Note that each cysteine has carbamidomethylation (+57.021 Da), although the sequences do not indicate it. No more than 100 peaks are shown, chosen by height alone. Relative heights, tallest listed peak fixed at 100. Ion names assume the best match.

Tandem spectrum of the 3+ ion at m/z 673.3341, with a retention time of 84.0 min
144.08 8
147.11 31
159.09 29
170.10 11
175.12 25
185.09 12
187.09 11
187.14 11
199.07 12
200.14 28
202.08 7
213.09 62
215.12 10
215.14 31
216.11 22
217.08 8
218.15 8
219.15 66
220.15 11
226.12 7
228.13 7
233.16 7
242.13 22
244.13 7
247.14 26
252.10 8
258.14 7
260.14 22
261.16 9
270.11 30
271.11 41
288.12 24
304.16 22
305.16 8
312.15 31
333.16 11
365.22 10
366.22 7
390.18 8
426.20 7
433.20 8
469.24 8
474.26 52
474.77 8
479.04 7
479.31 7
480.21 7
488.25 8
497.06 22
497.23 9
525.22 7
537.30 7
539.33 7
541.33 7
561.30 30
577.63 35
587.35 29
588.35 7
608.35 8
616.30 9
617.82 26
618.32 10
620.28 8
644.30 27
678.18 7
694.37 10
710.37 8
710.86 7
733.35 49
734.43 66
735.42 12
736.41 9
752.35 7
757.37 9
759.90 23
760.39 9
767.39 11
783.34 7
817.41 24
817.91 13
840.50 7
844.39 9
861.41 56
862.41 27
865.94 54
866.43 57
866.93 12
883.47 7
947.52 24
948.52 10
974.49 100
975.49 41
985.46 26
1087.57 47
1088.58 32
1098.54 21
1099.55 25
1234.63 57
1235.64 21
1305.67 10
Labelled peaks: {"159.09": "imm(W)", "175.12": "y(1)+", "260.14": "a(2)+", "304.16": "y(2)+", "305.16": "y(2)+ M+1", "312.15": "internal PDV", "333.16": "internal NAF", "426.20": "internal PDVN", "433.20": "y(3)+", "497.23": "internal PDVNA", "561.30": "y(4)+", "577.63": "y(15)+++", "617.82": "y(10)++", "644.30": "internal PDVNAF", "710.37": "y(12)++", "733.35": "y(6)+", "759.90": "y(13)++", "760.39": "y(13)++ M+1", "817.41": "y(14)++", "817.91": "y(14)++ M+1", "844.39": "y(7)-NH3+", "861.41": "y(7)+", "862.41": "y(7)+ M+1", "865.94": "y(15)++", "866.43": "y(15)++ M+1", "974.49": "y(8)+", "975.49": "y(8)+ M+1", "1087.57": "y(9)+", "1088.58": "y(9)+ M+1", "1234.63": "y(10)+", "1235.64": "y(10)+ M+1", "1305.67": "y(11)+"}
Top candidate: WTPDVNAFILQGDKEER - 99%
Modified residues: none; Molecular formula: C90H136N24O29; Calculated monoisotopic mass: 2016.9905 Da; Precursor mass error: -5.0 ppm; Explained intensity: 47%; Protein's organism: Saccharomyces cerevisiae; Measured neutral mass: 2016.980 Da; Stretches of unproven order: W1-T2, G12-D13

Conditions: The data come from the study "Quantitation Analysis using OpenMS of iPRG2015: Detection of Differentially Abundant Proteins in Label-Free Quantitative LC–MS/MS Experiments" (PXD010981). In terms of species, the sample is from Saccharomyces cerevisiae. Conditions of this sample: strain: S288c (ATCC 204508); material: tryptic digest of whole cells with spiked-in protein digests; spike-in mixture: sample 1. Protein cleavage by trypsin. Spectra from Q Exactive, fragmentation method HCD.